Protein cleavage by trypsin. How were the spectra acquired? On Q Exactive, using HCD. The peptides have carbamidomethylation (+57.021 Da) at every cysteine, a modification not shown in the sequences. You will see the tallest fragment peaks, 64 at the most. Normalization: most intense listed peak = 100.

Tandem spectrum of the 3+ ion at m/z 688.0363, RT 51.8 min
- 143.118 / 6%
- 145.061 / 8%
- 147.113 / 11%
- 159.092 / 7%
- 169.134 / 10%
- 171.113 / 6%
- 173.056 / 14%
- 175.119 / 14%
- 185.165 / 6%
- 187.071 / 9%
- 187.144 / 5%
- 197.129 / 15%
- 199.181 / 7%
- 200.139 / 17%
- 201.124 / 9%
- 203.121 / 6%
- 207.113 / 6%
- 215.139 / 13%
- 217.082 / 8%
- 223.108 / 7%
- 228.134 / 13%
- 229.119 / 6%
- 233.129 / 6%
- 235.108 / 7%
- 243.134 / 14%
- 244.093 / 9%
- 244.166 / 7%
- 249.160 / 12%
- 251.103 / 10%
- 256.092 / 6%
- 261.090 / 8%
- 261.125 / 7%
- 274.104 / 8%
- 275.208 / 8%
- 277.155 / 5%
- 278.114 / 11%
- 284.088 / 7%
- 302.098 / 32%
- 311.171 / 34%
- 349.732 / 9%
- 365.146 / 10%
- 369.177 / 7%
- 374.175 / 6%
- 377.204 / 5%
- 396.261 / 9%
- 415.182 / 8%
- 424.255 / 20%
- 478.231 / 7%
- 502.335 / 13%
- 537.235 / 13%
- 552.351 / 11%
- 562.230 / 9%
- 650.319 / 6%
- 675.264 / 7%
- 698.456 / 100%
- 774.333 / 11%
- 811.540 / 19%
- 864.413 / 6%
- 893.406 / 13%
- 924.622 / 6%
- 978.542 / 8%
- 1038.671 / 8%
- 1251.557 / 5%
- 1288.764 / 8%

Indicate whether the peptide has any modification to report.
Yes. To be listed: deamidation on N1.

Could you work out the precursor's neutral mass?
By the relation M = (m/z − 1.00728) × 3, M is 2061.087 Da.

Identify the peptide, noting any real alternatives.
N(+0.98)GELEMVSYNLIPVNLKK, high

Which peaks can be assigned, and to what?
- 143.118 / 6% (none)
- 145.061 / 8% (a(2))
- 147.113 / 11% (y(1))
- 159.092 / 7% (none)
- 169.134 / 10% (none)
- 171.113 / 6% (none)
- 173.056 / 14% (b(2))
- 175.119 / 14% (none)
- 185.165 / 6% (none)
- 187.071 / 9% (none)
- 187.144 / 5% (none)
- 197.129 / 15% (none)
- 199.181 / 7% (none)
- 200.139 / 17% (none)
- 201.124 / 9% (none)
- 203.121 / 6% (none)
- 207.113 / 6% (none)
- 215.139 / 13% (none)
- 217.082 / 8% (none)
- 223.108 / 7% (none)
- 228.134 / 13% (none)
- 229.119 / 6% (none)
- 233.129 / 6% (none)
- 235.108 / 7% (none)
- 243.134 / 14% (none)
- 244.093 / 9% (none)
- 244.166 / 7% (none)
- 249.160 / 12% (none)
- 251.103 / 10% (none)
- 256.092 / 6% (none)
- 261.090 / 8% (none)
- 261.125 / 7% (none)
- 274.104 / 8% (a(3))
- 275.208 / 8% (y(2))
- 277.155 / 5% (none)
- 278.114 / 11% (none)
- 284.088 / 7% (b(3)-H2O)
- 302.098 / 32% (b(3))
- 311.171 / 34% (internal PVN)
- 349.732 / 9% (y(6)^2)
- 365.146 / 10% (internal SYN)
- 369.177 / 7% (none)
- 374.175 / 6% (internal LEM)
- 377.204 / 5% (none)
- 396.261 / 9% (none)
- 415.182 / 8% (b(4))
- 424.255 / 20% (internal IPVN)
- 478.231 / 7% (internal SYNL)
- 502.335 / 13% (y(4))
- 537.235 / 13% (none)
- 552.351 / 11% (internal PVNLK)
- 562.230 / 9% (none)
- 650.319 / 6% (none)
- 675.264 / 7% (b(6))
- 698.456 / 100% (y(6))
- 774.333 / 11% (b(7))
- 811.540 / 19% (y(7))
- 864.413 / 6% (none)
- 893.406 / 13% (none)
- 924.622 / 6% (y(8))
- 978.542 / 8% (none)
- 1038.671 / 8% (y(9))
- 1251.557 / 5% (b(11))
- 1288.764 / 8% (y(11))

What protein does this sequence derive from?
5'-nucleotidase (nutA, B6EHI5), residues 308 to 325.

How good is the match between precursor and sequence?
Since the calculated m/z is 688.0345, the error works out to +2.6 ppm.